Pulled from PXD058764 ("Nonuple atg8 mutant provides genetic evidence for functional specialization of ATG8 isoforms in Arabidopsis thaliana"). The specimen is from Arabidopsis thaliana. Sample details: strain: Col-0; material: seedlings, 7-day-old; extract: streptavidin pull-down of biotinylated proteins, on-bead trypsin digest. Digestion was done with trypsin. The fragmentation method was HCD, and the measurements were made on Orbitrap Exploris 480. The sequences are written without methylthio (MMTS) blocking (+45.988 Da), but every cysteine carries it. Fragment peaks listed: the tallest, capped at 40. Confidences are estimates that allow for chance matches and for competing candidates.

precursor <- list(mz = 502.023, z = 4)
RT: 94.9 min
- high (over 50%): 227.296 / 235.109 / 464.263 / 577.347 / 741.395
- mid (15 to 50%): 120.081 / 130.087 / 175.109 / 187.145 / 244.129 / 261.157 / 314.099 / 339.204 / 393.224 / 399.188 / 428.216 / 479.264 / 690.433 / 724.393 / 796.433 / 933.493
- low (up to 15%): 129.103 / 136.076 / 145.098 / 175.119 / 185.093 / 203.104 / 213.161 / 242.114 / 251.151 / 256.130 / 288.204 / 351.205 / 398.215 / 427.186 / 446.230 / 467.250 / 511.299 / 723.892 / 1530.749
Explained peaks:
* 129.103 = y1-18
* 130.087 = y1-17
* 175.109 = a2
* 185.093 = b2-18
* 203.104 = b2
* 244.129 = y2-17
* 256.130 = b3-18
* 261.157 = y2
* 398.215 = y3
* 428.216 = b5-18
* 446.230 = b5
* 467.250 = y8^2+
* 479.264 = internal LDIH
* 511.299 = y4
* 723.892 = y13^2+
* 724.393 = y13^2+ iso1
* 796.433 = y7
* 933.493 = y8
Top candidate: TTAATIADTLLHGLDIHNK
Conf.: good, 90%
Chemical formula: C87H145N25O29
Calculated monoisotopic mass: 2004.0640 Da
Matched intensity: 29%